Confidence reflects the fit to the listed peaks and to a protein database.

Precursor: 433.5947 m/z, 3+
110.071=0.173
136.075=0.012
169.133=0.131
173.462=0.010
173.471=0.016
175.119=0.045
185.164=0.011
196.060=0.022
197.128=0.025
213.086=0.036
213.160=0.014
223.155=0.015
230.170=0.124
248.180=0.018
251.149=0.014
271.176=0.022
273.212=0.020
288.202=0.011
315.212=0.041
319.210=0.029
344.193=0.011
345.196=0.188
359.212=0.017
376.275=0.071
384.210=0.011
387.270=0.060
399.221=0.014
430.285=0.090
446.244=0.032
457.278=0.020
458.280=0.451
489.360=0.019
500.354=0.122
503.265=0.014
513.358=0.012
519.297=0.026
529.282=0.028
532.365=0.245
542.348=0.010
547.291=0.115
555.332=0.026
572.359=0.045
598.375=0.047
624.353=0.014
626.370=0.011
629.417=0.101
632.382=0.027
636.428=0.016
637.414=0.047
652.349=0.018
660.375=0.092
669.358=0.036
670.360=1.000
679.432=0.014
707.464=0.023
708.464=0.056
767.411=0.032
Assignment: (tmt)-DLPDPVGK(tmt), probability 0.99
PTMs: a TMT 6/10/11-plex tag on the N-terminus and a TMT 6/10/11-plex tag on K8
Mass error: -1.9 ppm
Cleavages seen: 6 of 7
Protein match: glutamate-5-semialdehyde dehydrogenase (CTHT_0051500, G0SDE5)
Location: 96-103
Species: Chaetomium thermophilum
Assigned peaks: {"169.133": "internal PV-CO", "197.128": "internal PV", "213.086": "internal PD", "230.170": "whole tag", "315.212": "y4++", "345.196": "b1+", "376.275": "y1+", "430.285": "a2+", "458.280": "b2+", "532.365": "y3+", "555.332": "b3+", "629.417": "y4+", "652.349": "b4-H2O+", "670.360": "b4+", "767.411": "b5+"}

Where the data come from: The material is from Thermochaetoides thermophila. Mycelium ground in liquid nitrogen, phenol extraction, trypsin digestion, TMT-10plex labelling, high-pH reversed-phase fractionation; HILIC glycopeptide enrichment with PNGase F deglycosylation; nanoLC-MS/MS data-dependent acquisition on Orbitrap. Sample details: strain: CGMCC 3.17990; material: mycelium; medium: CCM medium; time: 3 days growth; temperature: 30, 50 and 55 °C mixed in one TMT set; fraction: 13. Protease: trypsin. Run on Q Exactive Plus, fragmented with HCD.